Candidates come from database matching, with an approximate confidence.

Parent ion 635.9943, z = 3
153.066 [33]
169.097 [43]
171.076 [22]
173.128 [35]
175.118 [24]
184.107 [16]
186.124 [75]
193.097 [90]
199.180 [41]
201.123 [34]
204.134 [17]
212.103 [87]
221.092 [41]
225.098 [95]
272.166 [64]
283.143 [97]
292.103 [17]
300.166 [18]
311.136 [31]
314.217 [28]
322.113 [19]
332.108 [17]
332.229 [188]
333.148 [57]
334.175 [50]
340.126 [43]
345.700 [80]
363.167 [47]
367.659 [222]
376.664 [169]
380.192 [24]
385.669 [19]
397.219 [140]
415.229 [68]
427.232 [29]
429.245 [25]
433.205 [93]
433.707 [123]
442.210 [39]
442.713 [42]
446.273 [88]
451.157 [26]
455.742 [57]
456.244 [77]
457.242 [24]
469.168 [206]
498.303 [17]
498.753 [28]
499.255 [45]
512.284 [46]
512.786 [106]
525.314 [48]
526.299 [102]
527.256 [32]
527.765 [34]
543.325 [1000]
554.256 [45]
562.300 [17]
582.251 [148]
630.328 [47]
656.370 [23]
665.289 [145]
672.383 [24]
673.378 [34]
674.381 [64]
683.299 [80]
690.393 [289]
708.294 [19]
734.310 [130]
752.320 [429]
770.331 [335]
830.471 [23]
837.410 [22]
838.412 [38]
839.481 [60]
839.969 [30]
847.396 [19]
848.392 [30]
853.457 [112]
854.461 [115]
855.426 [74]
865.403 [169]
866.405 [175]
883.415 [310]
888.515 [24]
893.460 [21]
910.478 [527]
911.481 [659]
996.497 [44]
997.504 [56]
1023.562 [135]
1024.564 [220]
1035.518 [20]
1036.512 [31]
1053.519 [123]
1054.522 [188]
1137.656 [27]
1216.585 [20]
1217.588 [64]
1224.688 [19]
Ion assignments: y_1 +K(cam) 204.13; y_2 +K 332.23; y_3 +N 446.27; y_4 +P 543.33; y_4²⁺ 272.17; y_5 +F 690.39; y_5²⁺ 345.70; y_6 +Y 853.46; y_6²⁺ 427.23; y_7 +G 910.48; y_7²⁺ 455.74; y_8 +L 1023.56; y_8²⁺ 512.28; b_2 +HS 225.10; b_3 +D 340.13; b_4 +E 469.17; b_5 +L 582.25; b_6 +T 683.30; b_7 +S 770.33; b_7²⁺ 385.67; b_8 +L 883.42; b_8²⁺ 442.21; b_9 +L 996.50; b_9²⁺ 498.75; b_10 +G 1053.52; b_11 +Y 1216.59; y_1-H2O 186.12; y_2-H2O 314.22; y_3-NH3 429.25; y_4-H2O 525.31; y_4-NH3 526.30; y_7-NH3 893.46; b_3-H2O 322.11; b_4-H2O 451.16; b_6-H2O 665.29; b_6-H2O²⁺ 333.15; b_7-H2O 752.32; b_7-H2O²⁺ 376.66; b_8-H2O 865.40; b_8-H2O²⁺ 433.21; b_10-H2O 1035.52; a_5 554.26; a_8 855.43; int. SL-CO 173.13; int. PN-CO 184.11; int. GY-CO 193.10; int. SL 201.12; int. PN 212.10; int. GY 221.09; int. YF-CO 283.14; int. YF 311.14; int. SDE 332.11; int. LGY 334.18; b_8²⁺ iso1 442.71; y_6 iso1 854.46; b_8-H2O iso1 866.41
Best candidate: HSDELTSLLGYFPNKK(cam)
Assignment confidence: 0.70
Alternative assignments: HSDELTSLLGYFPNK(cam)K [0.05]; something unlisted [0.25]
Observed mass: 1904.961 Da

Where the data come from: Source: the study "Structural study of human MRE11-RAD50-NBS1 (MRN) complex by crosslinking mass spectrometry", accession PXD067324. Sampled organism(s): Homo sapiens. Protein digestion was performed with trypsin. The spectra were recorded on Orbitrap Exploris 480. Fragment m/z values are singly charged equivalents where a charge could be assigned, and as recorded otherwise.